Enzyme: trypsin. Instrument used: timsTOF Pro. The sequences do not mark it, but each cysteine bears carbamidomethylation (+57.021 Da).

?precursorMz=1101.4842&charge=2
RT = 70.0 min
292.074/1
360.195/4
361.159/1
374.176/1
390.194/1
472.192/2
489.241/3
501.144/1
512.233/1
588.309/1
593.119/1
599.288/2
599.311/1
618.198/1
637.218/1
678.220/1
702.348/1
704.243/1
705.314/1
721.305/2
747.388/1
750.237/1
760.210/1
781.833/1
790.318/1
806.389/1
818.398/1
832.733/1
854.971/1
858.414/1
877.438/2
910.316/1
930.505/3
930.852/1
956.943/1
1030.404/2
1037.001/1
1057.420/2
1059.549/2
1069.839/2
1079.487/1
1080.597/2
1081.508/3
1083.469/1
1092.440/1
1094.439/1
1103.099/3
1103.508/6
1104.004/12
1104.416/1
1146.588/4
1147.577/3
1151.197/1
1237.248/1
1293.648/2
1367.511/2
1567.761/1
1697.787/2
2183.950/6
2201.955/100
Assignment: ECQSMCLFSEQTLVEGQR
How sure: 0.90
Precursor mass error: -0.6 ppm
Intensity explained: 58%
Measured neutral mass: 2200.954 Da
What each peak is:
292.074/1 = unknown
360.195/4 = y3
361.159/1 = unknown
374.176/1 = unknown
390.194/1 = unknown
472.192/2 = unknown
489.241/3 = y4
501.144/1 = unknown
512.233/1 = unknown
588.309/1 = y5
593.119/1 = unknown
599.288/2 = unknown
599.311/1 = unknown
618.198/1 = b5-H2O
637.218/1 = unknown
678.220/1 = unknown
702.348/1 = unknown
704.243/1 = unknown
705.314/1 = unknown
721.305/2 = unknown
747.388/1 = unknown
750.237/1 = unknown
760.210/1 = unknown
781.833/1 = unknown
790.318/1 = unknown
806.389/1 = unknown
818.398/1 = unknown
832.733/1 = unknown
854.971/1 = unknown
858.414/1 = unknown
877.438/2 = unknown
910.316/1 = unknown
930.505/3 = y8
930.852/1 = unknown
956.943/1 = y16++
1030.404/2 = unknown
1037.001/1 = unknown
1057.420/2 = unknown
1059.549/2 = y9
1069.839/2 = unknown
1079.487/1 = unknown
1080.597/2 = unknown
1081.508/3 = unknown
1083.469/1 = unknown
1092.440/1 = unknown
1094.439/1 = unknown
1103.099/3 = unknown
1103.508/6 = unknown
1104.004/12 = unknown
1104.416/1 = unknown
1146.588/4 = y10
1147.577/3 = unknown
1151.197/1 = unknown
1237.248/1 = unknown
1293.648/2 = y11
1367.511/2 = unknown
1567.761/1 = unknown
1697.787/2 = y14
2183.950/6 = unknown
2201.955/100 = precursor